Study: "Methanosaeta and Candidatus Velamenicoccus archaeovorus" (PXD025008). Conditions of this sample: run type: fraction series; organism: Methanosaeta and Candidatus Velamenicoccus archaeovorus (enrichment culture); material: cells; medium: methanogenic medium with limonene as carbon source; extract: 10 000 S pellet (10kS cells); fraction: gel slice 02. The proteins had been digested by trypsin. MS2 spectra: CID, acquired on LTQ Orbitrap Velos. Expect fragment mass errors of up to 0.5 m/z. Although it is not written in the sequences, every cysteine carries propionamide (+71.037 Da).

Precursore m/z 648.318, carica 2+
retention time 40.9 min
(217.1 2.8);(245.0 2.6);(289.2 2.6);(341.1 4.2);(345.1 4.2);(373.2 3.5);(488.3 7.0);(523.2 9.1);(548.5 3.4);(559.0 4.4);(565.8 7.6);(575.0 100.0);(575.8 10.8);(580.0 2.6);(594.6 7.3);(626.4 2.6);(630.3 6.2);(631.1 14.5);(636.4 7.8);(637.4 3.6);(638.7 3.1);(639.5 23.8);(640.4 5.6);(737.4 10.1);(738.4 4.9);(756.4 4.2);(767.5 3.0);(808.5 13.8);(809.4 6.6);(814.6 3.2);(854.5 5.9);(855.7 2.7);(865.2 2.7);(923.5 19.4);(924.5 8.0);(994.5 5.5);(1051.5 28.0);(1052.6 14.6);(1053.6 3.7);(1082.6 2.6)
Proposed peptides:
- FPGADATLGTSMK (very strong)
Chemical formula: C56H90N14O19S
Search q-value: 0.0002
Residues the ladder does not order: G9-K13
Assignments: y5 = 523.2 | y6 = 636.4 | y7 = 737.4 | y8 = 808.5 | y9 = 923.5 | y10 = 994.5 | y11 = 1051.5 | y12(2+) = 575.0 | b2 = 245.0 | b4 = 373.2 | b5 = 488.3 | a2 = 217.1 | a4 = 345.1 | precursor-H2O(2+) = 639.5 | y6 isotope = 637.4 | y7 isotope = 738.4 | y8 isotope = 809.4 | y9 isotope = 924.5 | y11 isotope = 1052.6